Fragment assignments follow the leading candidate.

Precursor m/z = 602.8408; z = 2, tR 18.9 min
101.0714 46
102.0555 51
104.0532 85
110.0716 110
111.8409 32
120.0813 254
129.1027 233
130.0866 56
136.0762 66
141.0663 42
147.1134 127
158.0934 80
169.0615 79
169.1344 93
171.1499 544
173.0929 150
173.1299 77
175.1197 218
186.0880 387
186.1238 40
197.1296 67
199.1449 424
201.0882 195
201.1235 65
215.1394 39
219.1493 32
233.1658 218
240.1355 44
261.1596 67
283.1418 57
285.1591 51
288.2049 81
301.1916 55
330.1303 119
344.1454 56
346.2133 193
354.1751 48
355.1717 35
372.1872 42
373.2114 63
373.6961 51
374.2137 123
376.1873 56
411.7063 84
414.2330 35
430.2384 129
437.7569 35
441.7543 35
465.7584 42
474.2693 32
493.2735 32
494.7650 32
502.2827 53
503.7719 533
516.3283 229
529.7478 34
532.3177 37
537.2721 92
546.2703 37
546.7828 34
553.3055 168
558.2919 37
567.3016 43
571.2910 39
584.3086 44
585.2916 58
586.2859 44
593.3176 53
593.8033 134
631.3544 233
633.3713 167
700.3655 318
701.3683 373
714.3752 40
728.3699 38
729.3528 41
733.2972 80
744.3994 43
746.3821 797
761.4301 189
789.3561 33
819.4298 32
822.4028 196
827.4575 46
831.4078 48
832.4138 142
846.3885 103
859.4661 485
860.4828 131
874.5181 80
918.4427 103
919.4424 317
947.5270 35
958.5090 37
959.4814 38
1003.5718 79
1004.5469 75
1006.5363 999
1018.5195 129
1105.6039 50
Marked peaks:
175.1197 y1
516.3283 y5
631.3544 y6
373.6961 y7++
859.4661 y8
430.2384 y8++
1006.5363 y9
503.7719 y9++
1105.6039 y10
553.3055 y10++
199.1449 b2
346.2133 b3
746.3821 b7
158.0934 y1-NH3
729.3528 y7-NH3
494.7650 y9-H2O++
728.3699 b7-H2O
171.1499 a2
186.1238 int(GK)
233.1658 int(FI-CO)
261.1596 int(FI)
344.1454 int(IDD)
376.1873 int(FID)
120.0813 imm. F
Candidate peptides: {"VVFIDDGGKVR": "secure, 99%"}
Mods: none
Precursor mass error: +4.9 ppm
Bond coverage: 8 of 10
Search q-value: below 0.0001
Protein: Efflux transporter, RND family, MFP subunit (DVU_2439, Q729B3)
Protein positions: 360-370
Species: Nitratidesulfovibrio vulgaris
Probable second peptide in the scan: ANVSMPEVAER (2+, m/z 601.80): b2 186.0880, b3 285.1591, b4 372.1872, y4 474.2693, y6 700.3655, y7 831.4078, y8 918.4427

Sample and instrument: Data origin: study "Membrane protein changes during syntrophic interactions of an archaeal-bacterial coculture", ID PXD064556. The study's record names Nitratidesulfovibrio vulgaris str. Hildenborough and Methanococcus maripaludis S2. Protein cleavage by trypsin. Acquisition details: instrument Orbitrap Exploris 480, fragmentation HCD.